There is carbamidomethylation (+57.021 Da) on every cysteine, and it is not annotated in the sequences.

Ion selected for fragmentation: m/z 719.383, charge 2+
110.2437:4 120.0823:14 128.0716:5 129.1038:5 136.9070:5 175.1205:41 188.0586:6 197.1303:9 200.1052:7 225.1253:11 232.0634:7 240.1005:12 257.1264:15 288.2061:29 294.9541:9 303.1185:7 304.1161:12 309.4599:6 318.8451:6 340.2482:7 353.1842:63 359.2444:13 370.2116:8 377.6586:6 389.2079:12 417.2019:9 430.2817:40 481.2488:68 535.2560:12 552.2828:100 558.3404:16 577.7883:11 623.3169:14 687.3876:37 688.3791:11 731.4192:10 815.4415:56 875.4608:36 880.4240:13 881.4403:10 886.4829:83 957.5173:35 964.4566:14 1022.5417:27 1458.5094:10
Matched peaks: {"b5": 552.2828, "y8": 886.4829, "b4": 481.2488, "b3": 353.1842, "y7": 815.4415, "y1": 175.1205, "y4": 430.2817, "y6": 687.3876, "y9": 957.5173, "y2": 288.2061, "y5": 558.3404, "internal QQ": 257.1264, "b6": 623.3169, "b8": 880.4240, "y3": 359.2444, "b5-NH3": 535.2560, "b2": 225.1253, "a2": 197.1303, "internal LQQ": 370.2116, "internal QA": 200.1052}
Proposed peptides: {"[-17.0265]-QLQQAAQEQAALR": 0.99}
Chemical formula: C60H100N20O21 | Cleavages seen: 11 of 12 | Protein match: Pericentrin (PCNT, O95613) | Position in protein: 1371-1383 | Precursor neutral mass: 1436.751 Da

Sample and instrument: The sample under study is from Homo sapiens. Enzyme: trypsin. Precursor fragmentation: HCD.